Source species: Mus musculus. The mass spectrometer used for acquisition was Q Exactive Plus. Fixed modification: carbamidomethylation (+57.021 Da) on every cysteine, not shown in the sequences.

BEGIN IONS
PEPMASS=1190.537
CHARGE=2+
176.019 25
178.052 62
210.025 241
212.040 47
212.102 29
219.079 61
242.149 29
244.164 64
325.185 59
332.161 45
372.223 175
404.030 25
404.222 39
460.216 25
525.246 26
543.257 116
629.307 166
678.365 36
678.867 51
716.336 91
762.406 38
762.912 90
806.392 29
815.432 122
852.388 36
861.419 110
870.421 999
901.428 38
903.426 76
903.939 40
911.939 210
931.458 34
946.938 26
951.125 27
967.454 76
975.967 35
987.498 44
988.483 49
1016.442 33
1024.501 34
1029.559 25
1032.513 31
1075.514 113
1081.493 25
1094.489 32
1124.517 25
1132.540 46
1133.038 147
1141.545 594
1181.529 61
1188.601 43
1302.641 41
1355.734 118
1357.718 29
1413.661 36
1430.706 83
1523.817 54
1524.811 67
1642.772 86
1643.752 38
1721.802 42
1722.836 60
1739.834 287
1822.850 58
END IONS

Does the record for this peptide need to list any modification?
Yep: phosphorylation on T5.

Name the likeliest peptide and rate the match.
SMLQT[Phospho]PPDQNLSGSKSPCPQK
Probability: 99%

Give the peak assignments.
219.08 b2; 242.15 int(LQ); 332.16 b3; 372.22 y3; 460.22 b4; 543.26 b5-H3PO4; 629.31 y5; 716.34 y6; 852.39 b8-H3PO4; 861.42 y16-H2O++; 870.42 y16++; 911.94 y17-H3PO4++; 931.46 y8; 975.97 y18-H3PO4++; 988.48 y9; 1016.44 y18-NH3++; 1032.51 y19-H3PO4++; 1075.51 y10; 1081.49 y19++; 1094.49 b10-H3PO4; 1141.55 parent-H3PO4++; 1181.53 parent-H2O++; 1188.60 y11; 1302.64 y12; 1413.66 y13-NH3; 1430.71 y13; 1642.77 y15; 1643.75 y15 13C; 1721.80 y16-H2O; 1739.83 y16; 1822.85 y17-H3PO4